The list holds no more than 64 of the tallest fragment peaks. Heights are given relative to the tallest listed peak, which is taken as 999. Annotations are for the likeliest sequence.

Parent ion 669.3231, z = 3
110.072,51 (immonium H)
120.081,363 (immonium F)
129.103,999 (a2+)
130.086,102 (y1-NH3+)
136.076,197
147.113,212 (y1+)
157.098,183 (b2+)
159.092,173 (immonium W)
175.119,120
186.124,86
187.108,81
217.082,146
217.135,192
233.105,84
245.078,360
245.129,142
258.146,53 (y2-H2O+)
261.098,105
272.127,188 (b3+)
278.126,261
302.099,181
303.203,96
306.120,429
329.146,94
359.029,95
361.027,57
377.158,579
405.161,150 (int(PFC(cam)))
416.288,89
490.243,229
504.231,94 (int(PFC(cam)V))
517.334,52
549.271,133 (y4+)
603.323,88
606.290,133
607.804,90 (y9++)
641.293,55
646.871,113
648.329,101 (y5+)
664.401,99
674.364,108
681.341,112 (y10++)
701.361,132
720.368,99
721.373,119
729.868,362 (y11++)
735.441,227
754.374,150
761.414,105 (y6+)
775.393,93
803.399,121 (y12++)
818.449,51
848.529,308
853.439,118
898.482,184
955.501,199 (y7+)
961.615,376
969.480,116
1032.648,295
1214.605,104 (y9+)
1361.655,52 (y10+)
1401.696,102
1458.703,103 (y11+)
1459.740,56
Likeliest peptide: GVDEFPFC(cam)VH(cam)LVSWEK [0.70]
Neutral mass: 2004.947 Da

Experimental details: The material is from Arabidopsis thaliana. Sample details: strain: Col-0; extract: anti-FLAG immunoprecipitation of pupylated proteins. The protein sample was treated with trypsin for digestion. The instrument in this experiment was Orbitrap Fusion Lumos; ions were fragmented by HCD.